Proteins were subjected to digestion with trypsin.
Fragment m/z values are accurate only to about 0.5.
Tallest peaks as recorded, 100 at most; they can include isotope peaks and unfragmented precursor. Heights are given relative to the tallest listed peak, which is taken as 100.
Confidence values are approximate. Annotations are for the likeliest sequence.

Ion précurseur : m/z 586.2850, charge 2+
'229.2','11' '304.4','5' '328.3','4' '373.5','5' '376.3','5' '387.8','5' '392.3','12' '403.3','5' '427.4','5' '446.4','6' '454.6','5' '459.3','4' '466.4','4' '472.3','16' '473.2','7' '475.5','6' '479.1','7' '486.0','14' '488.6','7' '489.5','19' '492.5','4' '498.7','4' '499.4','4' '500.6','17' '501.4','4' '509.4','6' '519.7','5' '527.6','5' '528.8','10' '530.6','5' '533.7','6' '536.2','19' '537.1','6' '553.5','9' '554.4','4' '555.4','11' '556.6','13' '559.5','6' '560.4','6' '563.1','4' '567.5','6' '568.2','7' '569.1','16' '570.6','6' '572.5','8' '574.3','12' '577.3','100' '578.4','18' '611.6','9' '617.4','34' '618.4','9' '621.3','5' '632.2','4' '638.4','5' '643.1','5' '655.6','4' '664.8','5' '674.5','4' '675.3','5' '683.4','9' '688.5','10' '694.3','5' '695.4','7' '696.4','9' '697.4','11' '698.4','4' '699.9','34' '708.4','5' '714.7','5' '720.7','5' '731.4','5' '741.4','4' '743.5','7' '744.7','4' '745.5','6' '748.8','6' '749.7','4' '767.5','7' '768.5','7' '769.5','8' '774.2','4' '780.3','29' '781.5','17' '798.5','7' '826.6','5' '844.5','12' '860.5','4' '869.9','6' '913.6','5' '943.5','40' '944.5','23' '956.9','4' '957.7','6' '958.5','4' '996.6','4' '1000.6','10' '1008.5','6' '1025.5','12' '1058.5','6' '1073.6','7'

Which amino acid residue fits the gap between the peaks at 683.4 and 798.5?
Peak-to-peak difference 115.1; matches aspartate (D), residue mass 115.0.

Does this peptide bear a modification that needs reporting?
No reportable modification.

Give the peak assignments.
y4 489.5, y5 +Q 617.4, y7 +YY 943.5, y8 +D 1058.5, b2 +LD 229.2, b3 +Y 392.3, b4 +Y 555.4, b5 +Q 683.4, b6 +D 798.5, b8 +NL 1025.5, y4-NH3 or y7²⁺ 472.3, b6-H2O or y6 780.3, parent-H2O²⁺ 577.3, y5 iso1 618.4, y7 iso1 944.5

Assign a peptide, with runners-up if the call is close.
LDYYQDNLK
ID confidence: 99%

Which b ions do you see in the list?
b2, b3, b4, b5, b6 and b8.